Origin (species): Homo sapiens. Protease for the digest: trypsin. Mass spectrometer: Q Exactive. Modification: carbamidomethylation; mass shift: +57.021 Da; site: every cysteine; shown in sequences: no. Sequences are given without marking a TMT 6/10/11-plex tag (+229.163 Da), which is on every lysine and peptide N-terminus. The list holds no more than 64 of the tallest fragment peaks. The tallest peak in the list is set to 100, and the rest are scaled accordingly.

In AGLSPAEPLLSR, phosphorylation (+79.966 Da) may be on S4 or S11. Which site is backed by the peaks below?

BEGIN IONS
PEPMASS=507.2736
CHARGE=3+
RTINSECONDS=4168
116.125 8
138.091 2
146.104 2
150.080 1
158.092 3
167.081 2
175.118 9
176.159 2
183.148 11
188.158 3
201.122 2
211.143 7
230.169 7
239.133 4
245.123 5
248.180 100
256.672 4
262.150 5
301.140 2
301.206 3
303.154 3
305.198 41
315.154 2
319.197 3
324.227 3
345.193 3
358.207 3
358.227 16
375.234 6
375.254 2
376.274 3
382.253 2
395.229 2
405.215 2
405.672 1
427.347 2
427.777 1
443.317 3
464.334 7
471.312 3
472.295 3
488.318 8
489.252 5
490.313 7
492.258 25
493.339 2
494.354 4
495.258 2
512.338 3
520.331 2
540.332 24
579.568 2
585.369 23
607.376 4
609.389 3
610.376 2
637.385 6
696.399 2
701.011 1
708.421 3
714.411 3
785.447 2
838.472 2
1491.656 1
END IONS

Answer: S4 (AGLS(ph)PAEPLLSR). The signal assigned to y3 at 375.234, y4 at 488.318 and y5 at 585.369 is compatible with S4 and not with S11.

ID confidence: almost certain, 99%
Fragment ions:
175.118  y1
262.150  y2
375.234  y3
488.318  y4
585.369  y5
714.411  y6
785.447  y7
301.206  b1
358.227  b2
471.312  b3
158.092  y1-NH3
245.123  y2-NH3
358.207  y3-NH3
696.399  y6-H2O
540.332  b4-H3PO4
637.385  b5-H3PO4
708.421  b6-H3PO4
443.317  a3
324.227  internal PLL
230.169  intact tag